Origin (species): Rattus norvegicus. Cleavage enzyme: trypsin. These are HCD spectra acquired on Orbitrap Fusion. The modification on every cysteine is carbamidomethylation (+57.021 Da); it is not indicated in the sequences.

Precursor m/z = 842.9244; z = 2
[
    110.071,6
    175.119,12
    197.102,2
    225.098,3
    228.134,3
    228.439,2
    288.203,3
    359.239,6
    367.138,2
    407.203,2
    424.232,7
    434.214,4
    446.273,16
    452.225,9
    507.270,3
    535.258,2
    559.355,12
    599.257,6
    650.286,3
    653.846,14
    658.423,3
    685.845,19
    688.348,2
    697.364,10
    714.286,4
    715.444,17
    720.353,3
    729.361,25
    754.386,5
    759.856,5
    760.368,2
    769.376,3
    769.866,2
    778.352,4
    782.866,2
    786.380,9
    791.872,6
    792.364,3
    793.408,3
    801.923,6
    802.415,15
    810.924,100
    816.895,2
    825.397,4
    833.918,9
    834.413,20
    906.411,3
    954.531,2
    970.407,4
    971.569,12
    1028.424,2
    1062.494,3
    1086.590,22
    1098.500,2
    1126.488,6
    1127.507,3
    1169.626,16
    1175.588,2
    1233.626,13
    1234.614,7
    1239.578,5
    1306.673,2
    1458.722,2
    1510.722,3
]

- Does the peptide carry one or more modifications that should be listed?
  Yes, oxidation on M5.

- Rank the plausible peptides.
  LNSHM(+15.99)DQQGVISAIR
Posterior probability: 99%

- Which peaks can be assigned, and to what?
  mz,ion
175.119,y1
288.203,y2
359.239,y3
446.273,y4
559.355,y5
658.423,y6
715.444,y7
971.569,y9
1086.590,y10
1233.626,y11
685.845,y12++
729.361,y13++
786.380,y14++
228.134,b2
452.225,b4
599.257,b5
714.286,b6
970.407,b8
1126.488,b10
1239.578,b11
1510.722,b14
954.531,y9-NH3
1169.626,y11-CH4SO
653.846,y12-CH4SO++
697.364,y13-CH4SO++
720.353,y13-H2O++
754.386,y14-CH4SO++
434.214,b4-H2O
535.258,b5-CH4SO
650.286,b6-CH4SO
778.352,b7-CH4SO
906.411,b8-CH4SO
1062.494,b10-CH4SO
424.232,a4
1098.500,a10
810.924,parent-CH4SO++
833.918,parent-H2O++
834.413,parent-NH3++
197.102,internal-SH-CO
225.098,internal-SH
110.071,imm. H

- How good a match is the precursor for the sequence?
  That is an error of -1.2 ppm, since the calculated m/z is 842.9254.

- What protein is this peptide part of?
  Collagen alpha-3(VI) chain (Col6a3, A0A8I6AHL9), residues 1080 to 1094; the same sequence is also encoded elsewhere (other genes: 1).

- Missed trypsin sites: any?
  None were missed.

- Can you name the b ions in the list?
  b2, b4, b5, b6, b8, b10, b11 and b14.